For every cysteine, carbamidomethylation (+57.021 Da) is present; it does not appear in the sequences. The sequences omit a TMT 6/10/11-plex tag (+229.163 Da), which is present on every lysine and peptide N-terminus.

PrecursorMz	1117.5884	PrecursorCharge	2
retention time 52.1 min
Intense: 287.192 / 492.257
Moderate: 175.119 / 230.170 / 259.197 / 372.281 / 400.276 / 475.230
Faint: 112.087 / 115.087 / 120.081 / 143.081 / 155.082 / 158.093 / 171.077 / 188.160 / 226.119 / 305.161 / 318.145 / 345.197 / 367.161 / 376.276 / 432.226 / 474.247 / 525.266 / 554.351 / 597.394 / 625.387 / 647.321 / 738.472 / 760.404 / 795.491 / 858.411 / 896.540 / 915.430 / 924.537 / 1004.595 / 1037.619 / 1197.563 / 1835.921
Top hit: GLPGALGEIGPQGPPGDP(+15.99)GFR
Conf.: moderate
Measured neutral mass: 2233.162 Da
Peak labels:
  112.087 Imm-R-17
  120.081 Imm-F
  143.081 P(+15.99)G-28 internal
  155.082 PG internal
  158.093 y1-17
  171.077 P(+15.99)G internal
  175.119 y1
  226.119 PQ internal
  230.170 whole tag
  259.197 a1
  287.192 b1
  305.161 y2-17
  318.145 P(+15.99)GF internal
  367.161 PPGD internal
  372.281 a2
  400.276 b2
  474.247 y4-18
  475.230 y4-17
  492.257 y4
  525.266 PGALGE internal
  554.351 b4
  597.394 a5
  625.387 b5
  647.321 y13-17^2
  738.472 b6
  795.491 b7
  858.411 y8
  896.540 a8
  915.430 y9
  924.537 b8
  1037.619 b9
  1197.563 y12

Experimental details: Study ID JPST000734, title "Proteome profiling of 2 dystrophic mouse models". The biological material was derived from Mus musculus. Experimental condition: strain: C57BL/6 background; material: tibialis anterior muscle; health: mixed: healthy and Duchenne muscular dystrophy models; time: 80 weeks of age; multiplexed genotypes: wild type, mdx, mdx52 (3 mice each); fraction: IEF fraction 34. The digest was prepared with trypsin. Fragmentation by HCD; spectra measured on Q Exactive.